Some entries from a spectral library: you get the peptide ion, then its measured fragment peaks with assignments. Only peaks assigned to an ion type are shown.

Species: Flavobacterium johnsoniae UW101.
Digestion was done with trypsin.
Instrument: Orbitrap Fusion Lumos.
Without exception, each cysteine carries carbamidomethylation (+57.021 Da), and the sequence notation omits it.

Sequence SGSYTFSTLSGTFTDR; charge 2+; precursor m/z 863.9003
145.0607, 4.0 b2; 175.1190, 26.2 y1; 214.0824, 7.6 b3-H2O; 221.1286, 4.7 internal TF-CO; 223.1079, 7.3 internal SY-CO
232.0930, 13.4 b3; 237.1236, 3.0 internal YT-CO; 247.1081, 5.0 internal YT-H2O; 249.1236, 3.7 internal TF; 251.1030, 3.0 internal SY
265.1186, 4.8 internal YT; 290.1467, 3.3 y2; 318.1454, 3.3 internal TFS-H2O; 334.1403, 8.9 internal SYT-H2O; 336.1560, 2.2 internal TFS
352.1511, 3.6 internal SYT; 374.1678, 2.5 y3-NH3; 377.1461, 5.7 b4-H2O; 391.1944, 4.5 y3; 478.1941, 8.5 b5-H2O
496.2046, 4.6 b5; 538.2629, 6.3 y4; 625.2627, 5.5 b6-H2O; 639.3101, 4.6 y5; 696.3318, 29.6 y6
765.3538, 4.2 y7-H2O; 766.3434, 2.5 y7-NH3; 783.3636, 61.1 y7; 878.4366, 2.8 y8-H2O; 896.4476, 37.7 y8
979.4841, 3.8 y9-H2O; 997.4951, 43.2 y9; 1066.5159, 7.4 y10-H2O; 1084.5264, 100.0 y10; 1213.5841, 6.6 y11-H2O
1231.5941, 75.0 y11; 1314.6298, 4.8 y12-H2O; 1332.6409, 42.1 y12; 1495.7031, 3.0 y13
Confidence: confident

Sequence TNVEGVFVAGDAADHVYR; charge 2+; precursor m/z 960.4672
216.0979, 36.6 b2; 320.1746, 13.0 y2-H2O; 574.3104, 100.0 y4; 689.3365, 19.3 y5; 831.4119, 21.1 y7
1003.4591, 37.2 y9; 1074.4957, 50.2 y10; 1173.5651, 30.0 y11; 1320.6357, 53.0 y12; 1476.7218, 17.0 y14
Confidence: confident